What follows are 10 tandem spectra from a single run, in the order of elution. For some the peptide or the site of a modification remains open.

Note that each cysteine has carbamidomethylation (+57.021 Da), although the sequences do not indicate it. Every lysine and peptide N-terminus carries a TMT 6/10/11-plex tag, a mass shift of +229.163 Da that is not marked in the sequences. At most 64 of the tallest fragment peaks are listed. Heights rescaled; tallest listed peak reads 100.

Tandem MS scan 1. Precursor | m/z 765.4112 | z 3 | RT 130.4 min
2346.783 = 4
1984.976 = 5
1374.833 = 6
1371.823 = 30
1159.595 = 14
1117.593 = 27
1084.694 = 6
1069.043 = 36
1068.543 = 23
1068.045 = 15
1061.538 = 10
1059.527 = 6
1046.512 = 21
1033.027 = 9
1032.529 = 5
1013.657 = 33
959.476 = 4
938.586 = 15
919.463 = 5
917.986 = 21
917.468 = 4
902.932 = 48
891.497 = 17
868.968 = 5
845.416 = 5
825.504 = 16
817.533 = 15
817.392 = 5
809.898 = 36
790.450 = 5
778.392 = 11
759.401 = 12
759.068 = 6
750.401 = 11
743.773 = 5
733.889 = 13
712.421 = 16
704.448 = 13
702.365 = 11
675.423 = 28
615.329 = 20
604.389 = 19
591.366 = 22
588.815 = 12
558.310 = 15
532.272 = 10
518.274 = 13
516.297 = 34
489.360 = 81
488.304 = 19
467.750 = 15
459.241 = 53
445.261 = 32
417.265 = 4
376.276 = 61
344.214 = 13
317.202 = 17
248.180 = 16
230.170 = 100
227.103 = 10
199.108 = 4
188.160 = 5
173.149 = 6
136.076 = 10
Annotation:
mz,ion
136.076,Y immonium
199.108,int. PE-CO
227.103,int. PE
230.170,tag ion
344.214,b1+
376.276,y1+
459.241,b2+
467.750,b6++
489.360,y2+
532.272,b7++
558.310,b3+
588.815,b8++
604.389,y3+
615.329,b4+
675.423,y4+
750.401,a5+
759.068,prec-H2O+++
759.401,prec-NH3+++
778.392,b5+
790.450,y5+
809.898,b12++
845.416,b13++
891.497,y6+
902.932,b14++
917.468,b6-NH3+
917.986,y14++
959.476,b15++
1046.512,b7-NH3+
1117.593,y8+
1159.595,b8-NH3+
Candidate peptides:
1) NDVGYRELPETDADLK as its M+1 isotope [99%]
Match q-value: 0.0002

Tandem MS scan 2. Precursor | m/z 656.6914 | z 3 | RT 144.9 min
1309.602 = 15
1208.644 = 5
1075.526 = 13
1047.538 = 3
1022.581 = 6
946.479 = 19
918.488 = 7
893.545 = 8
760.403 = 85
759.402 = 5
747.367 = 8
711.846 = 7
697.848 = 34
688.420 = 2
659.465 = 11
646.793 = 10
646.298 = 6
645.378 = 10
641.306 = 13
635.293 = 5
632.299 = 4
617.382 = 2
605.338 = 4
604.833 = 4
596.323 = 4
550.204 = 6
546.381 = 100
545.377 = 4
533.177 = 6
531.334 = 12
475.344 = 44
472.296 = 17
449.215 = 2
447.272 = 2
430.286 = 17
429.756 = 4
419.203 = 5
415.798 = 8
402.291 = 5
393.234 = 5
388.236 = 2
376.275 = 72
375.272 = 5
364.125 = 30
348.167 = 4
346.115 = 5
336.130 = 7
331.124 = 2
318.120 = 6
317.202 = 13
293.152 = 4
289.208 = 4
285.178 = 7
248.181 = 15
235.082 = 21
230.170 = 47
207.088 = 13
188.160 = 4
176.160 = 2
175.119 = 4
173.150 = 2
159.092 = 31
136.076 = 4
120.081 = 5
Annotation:
mz,ion
159.092,W immonium
207.088,int. D(-h2o)H-CO
230.170,tag ion
235.082,int. D(-h2o)H
289.208,a1+
317.202,b1+
331.124,int. TND
346.115,int. ED(-h2o)H-H2O
348.167,int. D(-h2o)HL
364.125,int. ED(-h2o)H
376.275,y1+
402.291,a2+
419.203,int. D(-h2o)HLA
430.286,b2+
447.272,y6++
475.344,y2+
531.334,b3+
546.381,y3+
550.204,int. WED(-h2o)H
596.323,y8-NH3++
604.833,y8++
605.338,y8++ iso1
617.382,a4+
645.378,b4+
646.298,b9-H2O++
646.793,b9-NH3++
659.465,y4+
711.846,b10++
747.367,b11++
760.403,b5+
893.545,y6+
918.488,a6+
946.479,b6+
1022.581,y7+
1075.526,b7+
1309.602,b9+
Candidate peptides:
1) SLTNDWED(-h2o)HLAVK [90%]
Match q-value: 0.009

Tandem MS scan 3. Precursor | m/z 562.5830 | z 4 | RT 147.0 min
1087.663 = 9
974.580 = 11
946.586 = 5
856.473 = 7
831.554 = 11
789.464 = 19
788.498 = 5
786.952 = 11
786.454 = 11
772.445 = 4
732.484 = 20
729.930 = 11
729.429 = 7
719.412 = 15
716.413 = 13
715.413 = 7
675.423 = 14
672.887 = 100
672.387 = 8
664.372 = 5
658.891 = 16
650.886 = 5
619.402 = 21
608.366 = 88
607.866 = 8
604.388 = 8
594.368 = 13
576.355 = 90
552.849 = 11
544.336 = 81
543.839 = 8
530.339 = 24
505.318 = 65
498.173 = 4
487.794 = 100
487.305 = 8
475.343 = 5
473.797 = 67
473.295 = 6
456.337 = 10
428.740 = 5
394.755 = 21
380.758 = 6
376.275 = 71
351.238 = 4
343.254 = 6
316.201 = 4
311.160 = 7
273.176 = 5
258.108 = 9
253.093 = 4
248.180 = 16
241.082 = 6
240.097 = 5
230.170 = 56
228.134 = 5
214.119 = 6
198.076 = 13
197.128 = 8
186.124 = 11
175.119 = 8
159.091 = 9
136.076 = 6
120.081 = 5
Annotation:
mz,ion
159.091,W immonium
186.124,int. NV-CO
214.119,int. NV
228.134,int. IN
230.170,tag ion
240.097,int. QE-H2O
258.108,int. QE
351.238,b3++
376.275,y1+
394.755,b4++
487.305,y2-H2O+
487.794,b5++
505.318,y2+
544.336,b6++
576.355,y3+
608.366,b7++
664.372,b8-NH3++
672.887,b8++
675.423,y4+
729.429,b9++
729.930,b9++ iso1
772.445,y5-NH3+
786.454,b10++
786.952,b10++ iso1
788.498,b4+
789.464,y5+
946.586,a5+
974.580,b5+
1087.663,b6+
Candidate peptides:
1) KGGSWIQEINVAEK as its M+1 isotope [99%]
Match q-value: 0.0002

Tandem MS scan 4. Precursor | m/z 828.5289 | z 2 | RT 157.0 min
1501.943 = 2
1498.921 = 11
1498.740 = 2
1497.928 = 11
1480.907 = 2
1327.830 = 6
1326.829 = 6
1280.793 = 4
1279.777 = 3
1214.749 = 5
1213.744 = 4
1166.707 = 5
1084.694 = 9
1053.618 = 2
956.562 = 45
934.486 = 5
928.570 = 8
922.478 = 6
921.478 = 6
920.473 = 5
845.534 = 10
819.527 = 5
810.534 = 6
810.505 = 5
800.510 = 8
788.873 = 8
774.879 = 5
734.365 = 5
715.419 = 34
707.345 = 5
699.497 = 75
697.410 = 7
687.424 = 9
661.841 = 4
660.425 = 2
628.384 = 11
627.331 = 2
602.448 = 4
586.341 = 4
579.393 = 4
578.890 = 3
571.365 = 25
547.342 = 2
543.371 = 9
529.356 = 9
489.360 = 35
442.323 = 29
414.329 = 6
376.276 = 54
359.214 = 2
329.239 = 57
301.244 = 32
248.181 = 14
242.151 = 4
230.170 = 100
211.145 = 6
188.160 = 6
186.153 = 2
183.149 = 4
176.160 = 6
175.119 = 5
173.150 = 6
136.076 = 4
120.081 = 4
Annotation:
mz,ion
183.149,int. PI-CO
211.145,int. PI
230.170,tag ion
242.151,int. LQ
301.244,a1+
329.239,b1+
376.276,y1+
414.329,a2+
442.323,b2+
489.360,y2+
543.371,a3+
571.365,b3+
602.448,y3+
628.384,b4+
687.424,a5+
697.410,b5-H2O+
699.497,y4+
715.419,b5+
810.534,y5-NH3+
928.570,a7+
956.562,b7+
1053.618,b8+
1084.694,y8+
1166.707,b9+
1213.744,y9+
1214.749,y9+ iso1
1279.777,b10+
1326.829,y10+
1327.830,y10+ iso1
Candidate peptides:
1) VIEGSLQPIIK as its M+1 isotope [99%]
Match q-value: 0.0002

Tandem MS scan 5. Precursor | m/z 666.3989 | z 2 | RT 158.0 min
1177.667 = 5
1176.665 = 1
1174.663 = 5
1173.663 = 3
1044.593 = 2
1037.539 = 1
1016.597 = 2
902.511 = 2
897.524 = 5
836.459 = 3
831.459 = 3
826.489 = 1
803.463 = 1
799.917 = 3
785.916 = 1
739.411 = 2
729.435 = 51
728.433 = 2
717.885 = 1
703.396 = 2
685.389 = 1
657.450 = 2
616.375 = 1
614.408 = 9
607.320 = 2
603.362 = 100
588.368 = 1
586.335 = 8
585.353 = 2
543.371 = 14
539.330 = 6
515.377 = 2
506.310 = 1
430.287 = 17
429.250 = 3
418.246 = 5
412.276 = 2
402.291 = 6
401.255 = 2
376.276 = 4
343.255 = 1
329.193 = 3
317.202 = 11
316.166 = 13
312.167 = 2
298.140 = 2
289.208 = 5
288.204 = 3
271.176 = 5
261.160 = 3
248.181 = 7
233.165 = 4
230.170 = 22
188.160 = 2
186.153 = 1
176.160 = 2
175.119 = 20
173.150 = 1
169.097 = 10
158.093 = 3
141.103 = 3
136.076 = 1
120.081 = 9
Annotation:
mz,ion
120.081,F immonium
141.103,int. PA-CO
158.093,y1-NH3+
169.097,int. PA
175.119,y1+
230.170,tag ion
233.165,int. FI-CO
261.160,int. FI
271.176,y2-NH3+
288.204,y2+
289.208,a1+
316.166,int. PAF
317.202,b1+
402.291,a2+
412.276,b2-H2O+
418.246,y3-NH3+
429.250,int. PAFI
430.287,b2+
506.310,y4+
515.377,a3+
543.371,b3+
586.335,y5-NH3+
603.362,y5+
614.408,b4+
729.435,b5+
826.489,b6+
897.524,b7+
902.511,y8+
1016.597,a8+
1044.593,b8+
Candidate peptides:
1) SLLADPAFIR [99%]
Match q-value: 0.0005

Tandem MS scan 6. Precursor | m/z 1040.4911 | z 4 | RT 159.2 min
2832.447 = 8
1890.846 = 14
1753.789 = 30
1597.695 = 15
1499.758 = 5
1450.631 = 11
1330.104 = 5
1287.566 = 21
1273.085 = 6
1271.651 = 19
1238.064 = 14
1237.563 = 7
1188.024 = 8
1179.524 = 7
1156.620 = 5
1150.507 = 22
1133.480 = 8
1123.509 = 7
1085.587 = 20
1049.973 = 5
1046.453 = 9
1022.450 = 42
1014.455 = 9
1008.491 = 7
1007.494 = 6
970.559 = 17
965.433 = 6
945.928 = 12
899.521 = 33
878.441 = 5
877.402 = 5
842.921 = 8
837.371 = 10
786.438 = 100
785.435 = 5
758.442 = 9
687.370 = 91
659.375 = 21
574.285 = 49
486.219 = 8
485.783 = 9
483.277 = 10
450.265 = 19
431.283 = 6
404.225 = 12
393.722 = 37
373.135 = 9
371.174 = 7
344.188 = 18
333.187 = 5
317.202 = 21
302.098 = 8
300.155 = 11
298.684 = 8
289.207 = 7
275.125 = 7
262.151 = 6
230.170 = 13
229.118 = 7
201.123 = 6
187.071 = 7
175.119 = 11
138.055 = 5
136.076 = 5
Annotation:
mz,ion
136.076,Y immonium
175.119,y1+
187.071,int. AD
201.123,int. DL-CO
229.118,int. DL
230.170,tag ion
262.151,y2+
275.125,int. HH
289.207,a1+
300.155,int. LAD
302.098,int. DAD
317.202,b1+
333.187,y3+
371.174,int. PCI
373.135,int. ADAD
404.225,y4+
574.285,b3+
659.375,a4+
687.370,b4+
758.442,a5+
786.438,b5+
837.371,y7+
877.402,y15++
899.521,b6+
945.928,y16++
965.433,y8+
970.559,b7+
1014.455,y17++
1022.450,y9+
1049.973,y18++
1085.587,b8+
1123.509,y19++
1133.480,y10-NH3+
1150.507,y10+
1156.620,b9+
1179.524,y20-NH3++
1188.024,y20++
1237.563,y21++
1238.064,y21++ iso1
1271.651,b10+
1273.085,y22++
1287.566,y11+
1330.104,y23++
1450.631,y12+
1499.758,b12+
1597.695,y13+
1753.789,y15+
1890.846,y16+
Candidate peptides:
1) SPCIVLADADLDNAVEFAHHGVFYHQGQCCIAASR as its M+1 isotope [90%]
2) SPCIVLADADLDN(deam)AVEFAHHGVFYHQGQCCIAASR [5%]
Either deamidation, or the instrument picked a heavier isotope.
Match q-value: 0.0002

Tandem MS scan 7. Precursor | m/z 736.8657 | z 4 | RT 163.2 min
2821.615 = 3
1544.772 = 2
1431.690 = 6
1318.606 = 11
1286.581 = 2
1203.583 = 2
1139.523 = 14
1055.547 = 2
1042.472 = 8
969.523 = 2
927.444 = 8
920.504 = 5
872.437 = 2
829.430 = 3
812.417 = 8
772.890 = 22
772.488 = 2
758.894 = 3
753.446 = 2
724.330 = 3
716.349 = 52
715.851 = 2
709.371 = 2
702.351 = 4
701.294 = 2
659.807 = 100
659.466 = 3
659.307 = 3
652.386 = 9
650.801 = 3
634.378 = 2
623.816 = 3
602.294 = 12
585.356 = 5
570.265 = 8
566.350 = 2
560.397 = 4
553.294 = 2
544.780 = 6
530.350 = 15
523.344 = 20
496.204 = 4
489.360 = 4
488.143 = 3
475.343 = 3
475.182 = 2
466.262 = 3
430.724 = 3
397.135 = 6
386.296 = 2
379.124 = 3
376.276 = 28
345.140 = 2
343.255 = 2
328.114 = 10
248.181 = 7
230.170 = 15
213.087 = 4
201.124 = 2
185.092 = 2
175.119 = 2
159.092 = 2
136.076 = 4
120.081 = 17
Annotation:
mz,ion
120.081,F immonium
185.092,int. PD-CO
213.087,int. PD
230.170,tag ion
328.114,int. PDD
376.276,y1+
430.724,b6++
475.182,int. FPDD
488.143,int. PDDC
523.344,y2+
544.780,b8++
570.265,y7++
602.294,b9++
634.378,y3-H2O+
650.801,b10-H2O++
652.386,y3+
659.807,b10++
716.349,b11++
772.890,b12++
812.417,y4+
829.430,b13++
927.444,y5+
1042.472,y6+
1139.523,y7+
1203.583,b9+
1286.581,y8+
1318.606,b10+
1431.690,b11+
1544.772,b12+
Candidate peptides:
1) DRTSGNVEDDLIIFPDDCEFK as its M+1 isotope [99%]
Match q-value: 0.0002

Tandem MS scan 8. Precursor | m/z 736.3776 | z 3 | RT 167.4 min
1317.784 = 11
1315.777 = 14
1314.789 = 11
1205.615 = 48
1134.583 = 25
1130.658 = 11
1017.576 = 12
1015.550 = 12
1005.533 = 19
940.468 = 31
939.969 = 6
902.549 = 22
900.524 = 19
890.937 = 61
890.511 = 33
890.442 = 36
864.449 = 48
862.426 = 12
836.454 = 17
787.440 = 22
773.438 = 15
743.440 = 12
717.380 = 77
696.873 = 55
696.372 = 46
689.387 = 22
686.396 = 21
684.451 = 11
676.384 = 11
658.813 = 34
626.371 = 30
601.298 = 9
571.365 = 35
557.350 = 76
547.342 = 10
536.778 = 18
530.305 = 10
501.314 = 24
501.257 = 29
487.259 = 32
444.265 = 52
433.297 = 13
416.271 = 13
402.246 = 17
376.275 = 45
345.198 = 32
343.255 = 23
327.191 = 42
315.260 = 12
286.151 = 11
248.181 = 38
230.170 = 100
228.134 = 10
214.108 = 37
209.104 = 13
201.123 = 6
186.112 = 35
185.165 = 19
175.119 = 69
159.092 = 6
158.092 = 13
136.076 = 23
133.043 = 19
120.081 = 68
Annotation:
mz,ion
120.081,F immonium
133.043,C(cam) immonium
158.092,y1-NH3+
175.119,y1+
209.104,int. HA
228.134,int. VQ
230.170,tag ion
286.151,y2-NH3+
345.198,b1+
402.246,y3+
416.271,a2+
444.265,b2+
501.257,b6++
501.314,y4+
536.778,b7++
557.350,b3+
601.298,b8++
658.813,b9++
689.387,a4+
717.380,b4+
743.440,y6+
836.454,a5+
864.449,b5+
890.511,y7+
1005.533,y8+
1134.583,y9+
1205.615,y10+
Candidate peptides:
1) DVICFHAEDFLEVVQR as its M+1 isotope [99%]
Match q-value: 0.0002

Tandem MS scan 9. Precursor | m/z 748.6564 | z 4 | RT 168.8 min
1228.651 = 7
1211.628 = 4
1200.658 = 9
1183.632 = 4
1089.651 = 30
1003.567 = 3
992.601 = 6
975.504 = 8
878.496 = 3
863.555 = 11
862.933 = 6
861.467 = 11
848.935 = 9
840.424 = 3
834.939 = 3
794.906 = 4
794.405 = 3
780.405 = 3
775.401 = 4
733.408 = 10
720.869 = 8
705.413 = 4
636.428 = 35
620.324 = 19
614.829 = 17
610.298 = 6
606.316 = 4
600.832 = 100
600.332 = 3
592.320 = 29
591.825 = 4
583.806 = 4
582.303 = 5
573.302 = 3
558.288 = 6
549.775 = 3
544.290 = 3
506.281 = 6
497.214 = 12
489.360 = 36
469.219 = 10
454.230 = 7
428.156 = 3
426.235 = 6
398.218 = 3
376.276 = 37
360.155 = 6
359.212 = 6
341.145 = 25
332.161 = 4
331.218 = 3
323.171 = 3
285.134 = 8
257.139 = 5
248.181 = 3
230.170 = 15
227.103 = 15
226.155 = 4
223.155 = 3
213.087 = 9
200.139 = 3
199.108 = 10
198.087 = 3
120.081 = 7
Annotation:
mz,ion
120.081,F immonium
230.170,tag ion
331.218,a1+
341.145,int. PEN
359.212,b1+
360.155,int. PDF
376.276,y1+
398.218,int. FHI
454.230,int. IPEN
489.360,y2+
497.214,int. PDFH
506.281,b2+
610.298,int. PDFHI
620.324,b3+
636.428,y3+
705.413,a4+
733.408,b4+
861.467,b5+
863.555,y5+
975.504,b6+
992.601,y6+
1089.651,y7+
1228.651,b9-CH4SO+
Candidate peptides:
1) EFNLQNM(ox)GLPDFHIPENLFLK as its M+1 isotope [80%]
2) EFNLQNMGLP(ox)DFHIPENLFLK as its M+1 isotope [10%]
The doubt is over which residue is modified.

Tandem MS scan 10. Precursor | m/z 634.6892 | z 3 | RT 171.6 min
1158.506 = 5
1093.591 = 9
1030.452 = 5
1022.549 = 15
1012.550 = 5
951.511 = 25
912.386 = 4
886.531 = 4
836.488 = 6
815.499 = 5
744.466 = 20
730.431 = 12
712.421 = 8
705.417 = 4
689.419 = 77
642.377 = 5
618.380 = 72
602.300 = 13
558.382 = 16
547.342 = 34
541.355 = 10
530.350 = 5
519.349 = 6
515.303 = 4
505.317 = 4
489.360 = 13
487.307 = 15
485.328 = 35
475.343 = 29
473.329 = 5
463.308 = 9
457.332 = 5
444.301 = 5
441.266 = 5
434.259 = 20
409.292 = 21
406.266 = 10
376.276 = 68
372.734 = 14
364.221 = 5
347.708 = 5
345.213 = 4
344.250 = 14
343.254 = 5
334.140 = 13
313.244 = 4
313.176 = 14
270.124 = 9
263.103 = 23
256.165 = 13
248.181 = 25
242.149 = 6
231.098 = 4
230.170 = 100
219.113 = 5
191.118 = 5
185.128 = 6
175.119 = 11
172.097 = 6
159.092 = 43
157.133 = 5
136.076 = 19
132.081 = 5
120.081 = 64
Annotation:
mz,ion
120.081,F immonium
157.133,int. LA-CO
159.092,W immonium
185.128,int. LA
191.118,int. AF-CO
219.113,int. AF
230.170,tag ion
256.165,int. LAA
263.103,int. FD
334.140,int. AFD
376.276,y1+
406.266,a2+
434.259,b2+
457.332,y2-H2O+
475.343,y2+
519.349,a3+
547.342,b3+
558.382,y3-CH4SO+
618.380,b4+
689.419,b5+
815.499,y5-CH4SO+
836.488,b6+
886.531,y6-CH4SO+
951.511,b7+
1022.549,b8+
1093.591,b9+
Candidate peptides:
1) GFLAAFDAAWM(ox)VK as its M+1 isotope [85%]
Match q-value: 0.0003

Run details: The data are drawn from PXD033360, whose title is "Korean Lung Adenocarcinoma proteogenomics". Origin (species): Homo sapiens. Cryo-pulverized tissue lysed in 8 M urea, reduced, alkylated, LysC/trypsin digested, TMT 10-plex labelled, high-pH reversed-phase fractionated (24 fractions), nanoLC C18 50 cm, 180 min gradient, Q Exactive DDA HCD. Sample details: material: lung tissue; clinical group: never-smoker lung adenocarcinoma without EGFR or ALK alteration; extract: tryptic peptides, high-pH reversed-phase fraction, global proteome; fraction: 13. Proteins were subjected to digestion with trypsin. Instrument = Q Exactive; fragmentation = HCD.